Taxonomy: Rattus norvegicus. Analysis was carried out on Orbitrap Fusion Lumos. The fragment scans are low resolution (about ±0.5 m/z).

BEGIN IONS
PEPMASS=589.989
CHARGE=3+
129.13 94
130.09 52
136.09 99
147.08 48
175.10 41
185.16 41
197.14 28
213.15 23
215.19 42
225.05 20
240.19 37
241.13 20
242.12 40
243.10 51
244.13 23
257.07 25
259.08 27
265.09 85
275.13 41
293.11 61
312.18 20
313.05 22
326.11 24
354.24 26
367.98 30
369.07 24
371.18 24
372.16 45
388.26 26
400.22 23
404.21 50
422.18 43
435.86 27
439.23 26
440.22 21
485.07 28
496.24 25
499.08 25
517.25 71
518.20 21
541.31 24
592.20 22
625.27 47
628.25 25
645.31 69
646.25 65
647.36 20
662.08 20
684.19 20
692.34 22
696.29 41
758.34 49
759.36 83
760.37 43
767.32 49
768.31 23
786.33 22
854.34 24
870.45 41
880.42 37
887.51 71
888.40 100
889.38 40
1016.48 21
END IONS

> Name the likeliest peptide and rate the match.
[-17.0265]-QKQQEAALELEELKK
Chance of being right: 0.99

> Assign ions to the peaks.
888.40,y7
759.36,y6
517.25,y4
767.32,b7
147.08,y1
625.27,b5
760.37,y6 13C
696.29,b6
275.13,y2
889.38,y7 13C
240.19,b2
880.42,b8
435.86,y7-H2O^2+
259.08,y4^2+
388.26,y3
257.07,y2-H2O
496.24,b4
541.31,b14^3+
371.18,y3-NH3
768.31,b7 13C
313.05,b5^2+
518.20,y4 13C

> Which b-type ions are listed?
b2, b4, b5, b6, b7, b8 and b14.

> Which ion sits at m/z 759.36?
The peak at m/z 759.36 is assigned to y6, which represents the last 6 residues (LEELKK), charge 1+.